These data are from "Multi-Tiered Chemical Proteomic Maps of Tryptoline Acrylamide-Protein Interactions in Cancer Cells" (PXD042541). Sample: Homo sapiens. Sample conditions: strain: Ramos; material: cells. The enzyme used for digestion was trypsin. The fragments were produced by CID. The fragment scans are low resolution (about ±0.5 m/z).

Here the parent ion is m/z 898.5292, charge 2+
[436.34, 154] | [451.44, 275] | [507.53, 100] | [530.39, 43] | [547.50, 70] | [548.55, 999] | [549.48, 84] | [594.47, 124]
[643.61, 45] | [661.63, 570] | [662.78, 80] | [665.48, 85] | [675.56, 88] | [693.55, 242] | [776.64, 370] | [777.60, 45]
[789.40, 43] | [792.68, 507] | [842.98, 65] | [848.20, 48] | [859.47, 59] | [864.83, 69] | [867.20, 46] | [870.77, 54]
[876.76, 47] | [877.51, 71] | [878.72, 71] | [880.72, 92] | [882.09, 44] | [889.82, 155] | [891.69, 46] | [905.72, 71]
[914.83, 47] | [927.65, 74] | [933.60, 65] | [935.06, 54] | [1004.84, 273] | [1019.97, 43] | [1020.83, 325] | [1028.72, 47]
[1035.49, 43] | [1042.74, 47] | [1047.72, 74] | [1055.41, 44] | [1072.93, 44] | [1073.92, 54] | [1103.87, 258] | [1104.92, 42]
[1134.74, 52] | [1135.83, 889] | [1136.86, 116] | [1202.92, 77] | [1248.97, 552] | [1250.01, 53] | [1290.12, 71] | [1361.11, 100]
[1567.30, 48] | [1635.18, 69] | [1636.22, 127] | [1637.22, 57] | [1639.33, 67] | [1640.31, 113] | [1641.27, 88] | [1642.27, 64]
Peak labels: 451.44 = y1 +K[TMTpro] | 548.55 = y2 +P | 661.63 = y3 +L | 776.64 = y4 +D | 891.69 = y5 +D | 1004.84 = y6 +I | 1103.87 = y7 +V | 1202.92 = y8 +V | 1361.11 = y10 +AS | 436.34 = b1 +[TMTpro]-M | 507.53 = b2 +A | 594.47 = b3 +S | 693.55 = b4 +V | 792.68 = b5 +V | 905.72 = b6 +I | 1020.83 = b7 +D | 1135.83 = b8 +D | 1248.97 = b9 +L | 643.61 = y3-H2O | 675.56 = b4-H2O | 665.48 = a4 | 889.82 = parent-H2O^2+ | 549.48 = y2 M+1 | 662.78 = y3 M+1 | 777.60 = y4 M+1 | 1104.92 = y7 M+1 | 1136.86 = b8 M+1 | 1250.01 = b9 M+1
Ranked matches:
1. [TMTpro]-MASVVIDDLPK[TMTpro]: 99%
Modifications: a TMTpro tag on the N-terminus and a TMTpro tag on K11; Theoretical neutral mass: 1795.0411 Da; Intensity explained: 75%; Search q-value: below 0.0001; Protein's organism: Homo sapiens; Measured neutral mass: 1795.044 Da; Residues whose order the peaks leave open: none